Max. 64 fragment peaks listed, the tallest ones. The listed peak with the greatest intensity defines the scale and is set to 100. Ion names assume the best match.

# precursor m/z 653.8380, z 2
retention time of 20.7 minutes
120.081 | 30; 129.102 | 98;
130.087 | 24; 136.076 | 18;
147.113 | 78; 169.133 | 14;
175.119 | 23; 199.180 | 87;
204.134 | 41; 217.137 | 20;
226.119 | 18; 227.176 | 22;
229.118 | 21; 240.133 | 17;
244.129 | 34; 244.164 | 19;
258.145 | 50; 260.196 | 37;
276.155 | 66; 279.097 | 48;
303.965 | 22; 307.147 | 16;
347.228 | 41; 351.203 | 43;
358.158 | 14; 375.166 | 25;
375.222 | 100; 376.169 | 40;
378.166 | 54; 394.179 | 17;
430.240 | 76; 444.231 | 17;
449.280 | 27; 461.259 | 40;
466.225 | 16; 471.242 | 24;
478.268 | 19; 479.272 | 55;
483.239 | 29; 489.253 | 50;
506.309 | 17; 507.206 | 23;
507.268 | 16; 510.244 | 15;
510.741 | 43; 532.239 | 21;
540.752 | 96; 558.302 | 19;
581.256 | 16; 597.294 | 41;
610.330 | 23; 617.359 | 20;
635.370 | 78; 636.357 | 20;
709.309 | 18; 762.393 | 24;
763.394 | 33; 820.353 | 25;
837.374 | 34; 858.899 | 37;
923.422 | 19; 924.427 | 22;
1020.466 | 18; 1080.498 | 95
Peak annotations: 147.113 = y1 +K, 204.134 = y2 +G, 351.203 = y3 +F, 466.225 = y4 +D, 581.256 = y5 +D, 709.309 = y6 +Q, 837.374 = y7 +Q, 483.239 = y8++ +K, 1080.498 = y9 +N[Deamidated], 540.752 = y9++, 597.294 = y10++ +L, 227.176 = b2 +IL, 129.102 = y1-H2O, 130.087 = y1-NH3, 820.353 = y7-NH3, 532.239 = y9-NH3++, 199.180 = a2, 120.081 = immonium F
Top hit: ILN[Deamidated]KQQDDFGK
Match confidence: 0.99
Modifications: deamidation on N3
Monoisotopic mass: 1305.6565 Da
Bonds covered: 10 of 10
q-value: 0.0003
Taxon: Bos taurus
Neutral mass: 1305.661 Da

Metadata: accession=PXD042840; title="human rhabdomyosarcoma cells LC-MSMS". In terms of species, the sample is from Homo sapiens. The sample: strain: RD cell line; EV-A71 strain H; material: cells; medium: DMEM with 2% FBS; treatment: EV-A71 infection + Pien Tze Huang; dose: 20 µg/mL Pien Tze Huang; MOI 0.01; time: 24 h. Protease for the digest: trypsin. Instrument: Q Exactive HF (fragmentation by HCD).